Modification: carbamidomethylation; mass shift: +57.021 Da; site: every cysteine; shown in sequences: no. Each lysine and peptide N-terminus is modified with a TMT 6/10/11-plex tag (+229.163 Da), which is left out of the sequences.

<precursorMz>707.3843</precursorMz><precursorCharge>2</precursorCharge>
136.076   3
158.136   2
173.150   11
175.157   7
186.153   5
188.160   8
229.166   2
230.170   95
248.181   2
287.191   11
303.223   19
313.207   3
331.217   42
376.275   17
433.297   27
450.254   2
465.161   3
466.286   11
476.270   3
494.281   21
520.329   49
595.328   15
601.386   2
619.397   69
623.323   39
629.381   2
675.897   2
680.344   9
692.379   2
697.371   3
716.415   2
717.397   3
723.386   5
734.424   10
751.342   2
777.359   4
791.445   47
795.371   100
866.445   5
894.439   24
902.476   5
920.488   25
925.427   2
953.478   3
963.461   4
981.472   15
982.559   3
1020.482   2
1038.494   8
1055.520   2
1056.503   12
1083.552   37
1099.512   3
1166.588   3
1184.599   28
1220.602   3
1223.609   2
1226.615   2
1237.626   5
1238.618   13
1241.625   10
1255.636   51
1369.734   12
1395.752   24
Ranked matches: {"TYEGDVSGK": "99%"}
Mods: only the fixed ones | Calculated monoisotopic mass: 1412.7553 Da | Error: -0.9 ppm | Matched intensity: 75% | Bonds covered: 8 of 8 | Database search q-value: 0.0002 | Precursor neutral mass: 1412.754 Da
Fragment ions:
imm. Y: 136.08
cleaved tag: 230.17
a1+: 303.22
b1+: 331.22
y1+: 376.28
y2+: 433.30
internal-YEGD: 465.16
a2+: 466.29
b2-H2O+: 476.27
b2+: 494.28
y3+: 520.33
a3+: 595.33
y4-H2O+: 601.39
y4+: 619.40
b3+: 623.32
b4+: 680.34
y5-H2O+: 716.42
y5-NH3+: 717.40
y5+: 734.42
b5-H2O+: 777.36
y6+: 791.45
b5+: 795.37
a6+: 866.45
b6+: 894.44
y7-H2O+: 902.48
y7+: 920.49
a7+: 953.48
b7-H2O+: 963.46
b7+: 981.47
b8-H2O+: 1020.48
b8+: 1038.49
y8+: 1083.55

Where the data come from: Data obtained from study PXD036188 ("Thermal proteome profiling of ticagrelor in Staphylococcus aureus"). The specimen is from Staphylococcus aureus. Proteolysis: trypsin. Acquisition instrument: Q Exactive.